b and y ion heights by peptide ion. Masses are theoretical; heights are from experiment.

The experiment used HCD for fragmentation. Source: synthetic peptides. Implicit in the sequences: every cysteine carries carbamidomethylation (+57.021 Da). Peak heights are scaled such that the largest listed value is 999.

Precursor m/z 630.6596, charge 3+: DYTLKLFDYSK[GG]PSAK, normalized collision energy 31
147.113 120 y1
218.150 80 y2
279.098 230 b2
305.182 70 y3
322.690 40 y5^2
366.206 80 y6^2
380.145 140 b3
402.235 999 y4
441.242 10 b7^2
447.738 120 y7^2
493.229 70 b4
578.785 20 y9^2
621.324 40 b5
644.373 250 y5
699.375 280 y11^2
731.405 450 y6
734.408 150 b6
744.872 10 b11^2
755.917 180 y12^2
806.441 470 y13^2
881.477 100 b7
887.972 20 y14^2
894.468 210 y7
996.504 210 b8
1009.495 170 y8
1156.563 160 y9
1159.567 30 b9
1246.599 20 b10
1269.647 110 y10
1397.742 10 y11

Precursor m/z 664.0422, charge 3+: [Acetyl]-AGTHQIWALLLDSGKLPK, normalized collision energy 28
147.113 50 y1
244.166 290 y2
272.124 20 b3
315.203 200 y6^2
357.250 90 y3
372.716 90 y7^2
409.183 70 b4
418.706 180 b7^2
429.258 290 y8^2
454.225 480 b8^2
485.345 20 y4
485.800 210 y9^2
510.767 320 b9^2
537.242 100 b5
567.309 140 b10^2
577.861 20 y11^2
623.851 20 b11^2
629.398 260 y6
650.326 360 b6
670.900 30 y12^2
727.443 120 y13^2
744.425 999 y7
791.472 70 y14^2
836.405 200 b7
857.509 899 y8
860.001 110 y15^2
873.981 190 b16^2
907.442 979 b8
910.525 20 y16^2
939.036 20 y17^2
970.593 320 y9
1020.526 839 b9
1083.677 70 y10
1133.610 230 b10
1154.714 40 y11
1246.694 30 b11
1361.721 30 b12

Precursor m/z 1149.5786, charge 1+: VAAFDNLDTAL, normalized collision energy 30
171.113 557 b2
242.150 999 b3
389.218 215 b4
419.214 76 y4
504.245 519 b5
618.288 493 b6
731.372 923 b7
846.399 278 b8
947.447 202 b9
1018.484 101 b10

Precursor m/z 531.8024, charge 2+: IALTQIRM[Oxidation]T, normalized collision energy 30
120.066 20 y1
185.128 999 b2
267.101 40 y2
298.213 170 b3
332.676 40 y5^2
383.200 100 y6^2
399.260 80 b4
423.202 250 y3
439.742 140 y7^2
475.260 20 y8^2
527.319 50 b5
536.286 280 y4
664.345 440 y5
765.392 779 y6
796.504 40 b7
878.476 609 y7
949.514 350 y8

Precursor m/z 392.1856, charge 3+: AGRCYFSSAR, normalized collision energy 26
175.119 130 y1
210.614 30 y4^2
246.156 70 y2
284.148 10 y5^2
285.167 10 b3
304.634 20 b5^2
333.188 260 y3
420.220 999 y4
421.684 10 b7^2
445.198 70 b4
523.745 10 y8^2
552.256 180 y9^2
567.289 230 y5
608.261 250 b5
755.329 50 b6